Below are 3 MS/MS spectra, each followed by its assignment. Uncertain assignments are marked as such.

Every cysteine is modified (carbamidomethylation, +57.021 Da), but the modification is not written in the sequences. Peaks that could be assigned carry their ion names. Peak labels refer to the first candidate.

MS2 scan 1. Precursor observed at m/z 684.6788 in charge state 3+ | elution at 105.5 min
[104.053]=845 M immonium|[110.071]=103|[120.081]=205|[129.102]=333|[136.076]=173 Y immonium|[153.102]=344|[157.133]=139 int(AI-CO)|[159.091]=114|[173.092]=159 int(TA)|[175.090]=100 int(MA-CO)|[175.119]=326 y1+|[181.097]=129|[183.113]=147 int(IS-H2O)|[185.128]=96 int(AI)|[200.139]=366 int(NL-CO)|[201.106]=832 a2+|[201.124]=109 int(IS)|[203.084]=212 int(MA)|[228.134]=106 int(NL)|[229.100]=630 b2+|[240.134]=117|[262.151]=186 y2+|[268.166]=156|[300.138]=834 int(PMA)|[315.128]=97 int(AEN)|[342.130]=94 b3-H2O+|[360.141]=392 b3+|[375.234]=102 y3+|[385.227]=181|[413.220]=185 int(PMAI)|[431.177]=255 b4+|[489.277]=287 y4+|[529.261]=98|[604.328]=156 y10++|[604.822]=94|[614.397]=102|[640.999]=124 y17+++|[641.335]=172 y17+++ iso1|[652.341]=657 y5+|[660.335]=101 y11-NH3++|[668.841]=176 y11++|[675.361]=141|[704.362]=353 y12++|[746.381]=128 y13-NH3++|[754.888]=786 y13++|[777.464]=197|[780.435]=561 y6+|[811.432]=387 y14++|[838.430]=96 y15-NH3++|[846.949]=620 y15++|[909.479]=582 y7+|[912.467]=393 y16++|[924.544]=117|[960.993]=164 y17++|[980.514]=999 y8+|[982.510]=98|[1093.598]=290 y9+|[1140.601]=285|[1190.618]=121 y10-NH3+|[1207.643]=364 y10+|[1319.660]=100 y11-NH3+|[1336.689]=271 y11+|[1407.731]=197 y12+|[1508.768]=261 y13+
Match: MPMAITAENLAEKYNISR (0.99)
Formula: C88H146N24O28S2 | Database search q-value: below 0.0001

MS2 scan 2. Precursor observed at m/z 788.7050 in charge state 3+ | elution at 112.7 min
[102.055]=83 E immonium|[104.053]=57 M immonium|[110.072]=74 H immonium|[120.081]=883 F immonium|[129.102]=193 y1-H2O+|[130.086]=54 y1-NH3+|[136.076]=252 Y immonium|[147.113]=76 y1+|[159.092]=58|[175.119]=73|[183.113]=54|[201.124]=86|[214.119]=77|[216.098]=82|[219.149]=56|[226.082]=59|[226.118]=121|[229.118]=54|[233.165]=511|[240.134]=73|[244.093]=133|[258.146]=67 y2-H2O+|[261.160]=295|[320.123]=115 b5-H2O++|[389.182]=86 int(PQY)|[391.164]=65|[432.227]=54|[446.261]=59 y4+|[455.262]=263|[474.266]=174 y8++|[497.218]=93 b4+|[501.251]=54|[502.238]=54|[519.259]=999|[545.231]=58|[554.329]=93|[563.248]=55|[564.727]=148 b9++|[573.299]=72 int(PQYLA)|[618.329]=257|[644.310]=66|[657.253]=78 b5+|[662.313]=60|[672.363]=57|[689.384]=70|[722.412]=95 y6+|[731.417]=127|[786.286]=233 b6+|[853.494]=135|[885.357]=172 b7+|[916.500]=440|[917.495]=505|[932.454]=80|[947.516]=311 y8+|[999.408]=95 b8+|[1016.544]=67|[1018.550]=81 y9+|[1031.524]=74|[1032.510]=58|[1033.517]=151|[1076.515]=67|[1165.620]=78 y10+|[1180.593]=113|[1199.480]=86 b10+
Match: HMDICEVNEAFAPQYLAVEK (0.99)
Formula: C104H158N26O33S2 | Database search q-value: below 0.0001
Apparently also in the isolation window: IFGNLDPQFIQQR [z=2] - y1+ 175.119, b2+ 261.160, b4+ 432.227, y7+ 916.500, y8+ 1031.524, b9+ 1032.510

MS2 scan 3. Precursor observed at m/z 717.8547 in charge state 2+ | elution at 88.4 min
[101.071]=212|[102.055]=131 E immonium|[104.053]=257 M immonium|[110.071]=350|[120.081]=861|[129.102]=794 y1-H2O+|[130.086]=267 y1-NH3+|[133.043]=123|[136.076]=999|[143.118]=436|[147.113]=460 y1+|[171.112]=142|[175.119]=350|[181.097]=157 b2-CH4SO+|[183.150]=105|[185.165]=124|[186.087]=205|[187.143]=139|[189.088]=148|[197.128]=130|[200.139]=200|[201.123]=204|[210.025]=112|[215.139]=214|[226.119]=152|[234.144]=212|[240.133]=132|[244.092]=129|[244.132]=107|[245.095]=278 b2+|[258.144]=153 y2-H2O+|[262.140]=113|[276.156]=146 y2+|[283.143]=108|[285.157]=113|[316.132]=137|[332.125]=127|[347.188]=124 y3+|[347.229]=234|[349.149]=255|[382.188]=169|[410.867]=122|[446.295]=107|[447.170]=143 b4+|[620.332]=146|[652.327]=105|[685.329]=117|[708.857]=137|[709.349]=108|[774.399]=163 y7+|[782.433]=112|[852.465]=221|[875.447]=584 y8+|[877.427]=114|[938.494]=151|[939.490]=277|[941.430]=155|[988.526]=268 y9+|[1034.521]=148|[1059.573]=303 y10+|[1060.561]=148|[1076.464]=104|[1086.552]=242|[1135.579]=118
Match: M[Oxidation]PMAITAENLAEK (0.65); MPM[Oxidation]AITAENLAEK (0.30)

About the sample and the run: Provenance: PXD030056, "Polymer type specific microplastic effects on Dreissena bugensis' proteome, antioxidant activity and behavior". organism=Dreissena rostriformis bugensis. Conditions of this sample: material: digestive gland. Enzyme: trypsin. These spectra were measured on Q Exactive HF-X.